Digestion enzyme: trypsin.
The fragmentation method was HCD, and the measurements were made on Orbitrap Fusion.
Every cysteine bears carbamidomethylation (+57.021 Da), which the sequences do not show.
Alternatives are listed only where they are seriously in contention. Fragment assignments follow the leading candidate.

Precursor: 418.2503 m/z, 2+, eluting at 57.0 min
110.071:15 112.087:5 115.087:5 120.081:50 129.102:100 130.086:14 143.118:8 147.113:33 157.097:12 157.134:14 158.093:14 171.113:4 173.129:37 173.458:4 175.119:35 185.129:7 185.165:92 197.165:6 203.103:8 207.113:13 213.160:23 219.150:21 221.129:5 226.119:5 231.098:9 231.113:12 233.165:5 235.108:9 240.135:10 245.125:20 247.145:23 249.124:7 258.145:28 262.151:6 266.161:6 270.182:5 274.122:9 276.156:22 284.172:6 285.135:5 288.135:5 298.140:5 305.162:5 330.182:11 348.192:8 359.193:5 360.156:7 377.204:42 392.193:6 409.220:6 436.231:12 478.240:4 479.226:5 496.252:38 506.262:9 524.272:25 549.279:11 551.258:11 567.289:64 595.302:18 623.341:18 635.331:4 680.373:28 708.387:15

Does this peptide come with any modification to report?
Negative.

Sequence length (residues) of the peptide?
7 residues long.

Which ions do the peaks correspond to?
  147.113 y1 +K
  276.156 y2 +E
  377.204 y3 +T
  524.272 y4 +F
  623.341 y5 +V
  213.160 b2 +VI
  129.102 y1-H2O
  130.086 y1-NH3
  258.145 y2-H2O
  359.193 y3-H2O
  506.262 y4-H2O
  185.165 a2
  330.182 VFT-H2O internal
  348.192 VFT internal
  120.081 immonium F

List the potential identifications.
VIVFTEK (99%)
Probably mixed in: GVIASFSR (2+), giving b2 157.097, y1 175.119, y2 262.151, b3 270.182, y3 409.220, y4 496.252, y5 567.289, y6 680.373